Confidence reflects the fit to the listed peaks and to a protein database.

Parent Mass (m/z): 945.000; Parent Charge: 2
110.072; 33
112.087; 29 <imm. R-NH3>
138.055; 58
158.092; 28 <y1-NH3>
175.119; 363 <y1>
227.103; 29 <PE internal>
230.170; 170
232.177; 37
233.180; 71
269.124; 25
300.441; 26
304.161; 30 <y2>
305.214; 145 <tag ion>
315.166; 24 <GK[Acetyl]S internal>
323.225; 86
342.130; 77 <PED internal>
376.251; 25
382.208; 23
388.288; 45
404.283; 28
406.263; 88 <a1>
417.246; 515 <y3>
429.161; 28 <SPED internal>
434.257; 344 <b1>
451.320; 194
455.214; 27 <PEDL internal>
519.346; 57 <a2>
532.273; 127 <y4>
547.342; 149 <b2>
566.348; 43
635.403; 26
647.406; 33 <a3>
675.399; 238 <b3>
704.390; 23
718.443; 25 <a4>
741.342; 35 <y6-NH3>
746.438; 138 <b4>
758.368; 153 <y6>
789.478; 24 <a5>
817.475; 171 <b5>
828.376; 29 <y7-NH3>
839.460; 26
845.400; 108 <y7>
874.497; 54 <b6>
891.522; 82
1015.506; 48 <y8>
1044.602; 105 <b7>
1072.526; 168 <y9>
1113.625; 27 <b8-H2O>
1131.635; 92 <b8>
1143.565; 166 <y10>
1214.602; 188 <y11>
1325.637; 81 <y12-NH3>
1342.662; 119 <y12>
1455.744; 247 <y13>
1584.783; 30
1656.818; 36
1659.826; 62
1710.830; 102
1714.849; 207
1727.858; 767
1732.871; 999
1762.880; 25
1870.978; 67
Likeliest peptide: [TMTpro]-ELQAAGK[Acetyl]SPEDLER
How sure: good, 90%
Mods: a TMTpro tag on the N-terminus and acetylation on K7 | Monoisotopic mass: 1887.9863 Da | Bonds covered: 12 of 13 | Source protein: Glucose-6-phosphate isomerase (GPI, P06744) | Order not fixed by the main ion series: P9-E10

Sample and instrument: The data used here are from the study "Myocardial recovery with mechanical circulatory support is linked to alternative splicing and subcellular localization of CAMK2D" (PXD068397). Origin (species): Homo sapiens. Digestion protease: trypsin. The data come from Q Exactive HF-X. Fragments with a clear isotope pattern were recalculated as singly charged ions.